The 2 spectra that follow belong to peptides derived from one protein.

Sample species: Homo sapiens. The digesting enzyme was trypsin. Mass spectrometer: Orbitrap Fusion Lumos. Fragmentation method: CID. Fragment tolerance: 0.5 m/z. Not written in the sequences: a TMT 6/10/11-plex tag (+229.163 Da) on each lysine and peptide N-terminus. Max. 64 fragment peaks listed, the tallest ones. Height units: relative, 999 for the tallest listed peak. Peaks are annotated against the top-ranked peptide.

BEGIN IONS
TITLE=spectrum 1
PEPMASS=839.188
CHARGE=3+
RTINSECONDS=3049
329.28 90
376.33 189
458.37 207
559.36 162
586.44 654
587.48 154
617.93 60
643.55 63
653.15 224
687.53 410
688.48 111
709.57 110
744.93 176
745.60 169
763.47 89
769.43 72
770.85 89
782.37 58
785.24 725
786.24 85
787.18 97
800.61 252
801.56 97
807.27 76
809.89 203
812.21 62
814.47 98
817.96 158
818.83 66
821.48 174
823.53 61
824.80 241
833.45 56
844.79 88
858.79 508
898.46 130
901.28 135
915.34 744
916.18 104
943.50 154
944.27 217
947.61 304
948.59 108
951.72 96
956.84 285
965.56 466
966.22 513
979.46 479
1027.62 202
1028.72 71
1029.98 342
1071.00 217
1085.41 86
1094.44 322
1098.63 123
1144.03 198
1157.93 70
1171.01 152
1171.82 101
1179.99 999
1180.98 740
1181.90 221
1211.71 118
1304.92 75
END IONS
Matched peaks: 376.33 [y1], 586.44 [y3], 687.53 [y4], 800.61 [y5], 947.61 [y6], 1304.92 [y7], 709.57 [y8^2], 744.93 [y9^2], 809.89 [y10^2], 979.46 [y13^2], 1029.98 [y14^2], 1094.44 [y15^2], 329.28 [b1], 458.37 [b2], 559.36 [b3], 769.43 [b5], 898.46 [b6], 1027.62 [b7], 1098.63 [b8], 1211.71 [b9], 785.24 [b10^2], 858.79 [b11^2], 915.34 [b12^2], 965.56 [b13^2], 1071.00 [b15^2], 956.84 [b13-H2O^2], 653.15 [y7^2 or y13^3], 833.45 [parent-H2O^3], 587.48 [y3 iso1], 688.48 [y4 iso1], 801.56 [y5 iso1], 948.59 [y6 iso1], 1028.72 [b7 iso1]
Sequences that fit:
1. VETPLEEAIKFLTPLK | confident

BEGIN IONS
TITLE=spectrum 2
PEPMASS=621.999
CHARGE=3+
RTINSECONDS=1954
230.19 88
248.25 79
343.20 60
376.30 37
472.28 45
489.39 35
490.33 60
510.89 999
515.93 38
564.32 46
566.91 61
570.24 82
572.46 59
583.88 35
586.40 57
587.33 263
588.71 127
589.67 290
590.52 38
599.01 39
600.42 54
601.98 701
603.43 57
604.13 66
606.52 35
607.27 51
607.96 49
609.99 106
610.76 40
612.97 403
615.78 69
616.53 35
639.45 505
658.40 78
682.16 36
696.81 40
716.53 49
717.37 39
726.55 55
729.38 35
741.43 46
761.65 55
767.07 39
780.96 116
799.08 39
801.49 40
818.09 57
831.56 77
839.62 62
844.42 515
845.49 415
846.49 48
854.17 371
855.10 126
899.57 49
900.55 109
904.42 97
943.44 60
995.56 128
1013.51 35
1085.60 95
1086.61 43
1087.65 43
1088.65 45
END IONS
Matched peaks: 601.98 [y5], 510.89 [y8^2], 639.45 [y11^2], 696.81 [y12^2], 343.20 [b1], 587.33 [b3], 658.40 [b4], 729.38 [b5], 844.42 [b6], 943.44 [b7], 780.96 [b12^2], 741.43 [y6-NH3], 904.42 [y7-NH3]
Sequences that fit:
1. LEDAADVYRGLQER | confident

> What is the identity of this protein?
N-alpha-acetyltransferase 15, NatA auxiliary subunit (NAA15, Q9BXJ9).

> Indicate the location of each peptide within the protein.
LEDAADVYRGLQER (240-253), VETPLEEAIKFLTPLK (650-665).

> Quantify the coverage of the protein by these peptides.
3% of the sequence (30 out of 866 residues).